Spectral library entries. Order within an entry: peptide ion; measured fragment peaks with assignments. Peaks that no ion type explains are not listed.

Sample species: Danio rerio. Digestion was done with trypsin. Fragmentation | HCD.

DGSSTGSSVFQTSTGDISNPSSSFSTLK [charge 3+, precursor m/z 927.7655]
201.124	6	internal-IS
242.078	8	b3-18
260.089	10	b3
260.198	5	y2
274.104	8	internal-TGD
276.136	8	internal-FQ
329.111	5	b4-18
361.136	7	internal-STGD
361.245	5	y3
377.183	6	internal-FQT
430.158	5	b5-18
448.277	14	y4
477.252	22	y9^2+
595.348	7	y5
682.382	10	y6
760.312	11	b9-18
769.413	13	y7
856.442	20	y8
907.381	5	b10-18
925.394	4	b10
935.490	7	y9-18
953.496	100	y9
1067.546	20	y10
1154.573	50	y11
1267.659	7	y12
1439.703	12	y14
1523.727	5	y15-17
Confidence: very strong